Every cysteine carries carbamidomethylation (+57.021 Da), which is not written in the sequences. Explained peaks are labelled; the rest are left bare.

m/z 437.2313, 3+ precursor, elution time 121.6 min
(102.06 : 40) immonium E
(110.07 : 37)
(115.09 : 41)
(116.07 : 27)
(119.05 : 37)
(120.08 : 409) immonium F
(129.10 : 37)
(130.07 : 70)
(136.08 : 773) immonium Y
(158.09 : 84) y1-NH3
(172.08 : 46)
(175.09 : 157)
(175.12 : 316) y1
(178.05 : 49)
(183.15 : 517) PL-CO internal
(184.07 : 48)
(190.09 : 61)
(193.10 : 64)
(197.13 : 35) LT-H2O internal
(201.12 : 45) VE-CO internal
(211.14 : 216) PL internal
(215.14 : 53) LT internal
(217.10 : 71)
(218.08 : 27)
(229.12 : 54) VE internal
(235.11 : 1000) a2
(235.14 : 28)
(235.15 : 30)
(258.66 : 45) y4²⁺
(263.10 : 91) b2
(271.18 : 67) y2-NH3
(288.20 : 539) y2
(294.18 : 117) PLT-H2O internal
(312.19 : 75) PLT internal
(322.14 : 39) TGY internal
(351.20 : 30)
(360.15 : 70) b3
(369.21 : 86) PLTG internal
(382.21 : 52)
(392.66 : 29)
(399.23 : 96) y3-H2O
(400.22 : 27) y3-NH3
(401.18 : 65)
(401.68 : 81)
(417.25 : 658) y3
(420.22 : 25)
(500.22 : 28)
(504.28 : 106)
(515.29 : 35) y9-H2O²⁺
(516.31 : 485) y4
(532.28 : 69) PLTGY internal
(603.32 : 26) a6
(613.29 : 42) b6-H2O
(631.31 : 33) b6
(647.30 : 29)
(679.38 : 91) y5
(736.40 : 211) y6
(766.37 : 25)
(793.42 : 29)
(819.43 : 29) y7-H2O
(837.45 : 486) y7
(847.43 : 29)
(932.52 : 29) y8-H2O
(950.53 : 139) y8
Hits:
1) DFPLTGYVELR	99%
PTMs: none
Formula: C61H92N14O18
Precursor mass error: +0.5 ppm
Explained intensity: 84%
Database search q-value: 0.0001
Protein: NADH dehydrogenase [ubiquinone] iron-sulfur protein 3, mitochondrial (Ndufs3, Q9DCT2)
Location: 200-210
Precursor neutral mass: 1308.672 Da
Order not shown by the fragments: D1-F2

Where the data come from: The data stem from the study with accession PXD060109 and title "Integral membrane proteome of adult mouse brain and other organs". Species sampled: Mus musculus. Recorded for this sample: genotype: wild type; material: kidney; extract: integral membrane fraction (carbonate-extracted); time: adult. Protein digestion was performed with trypsin.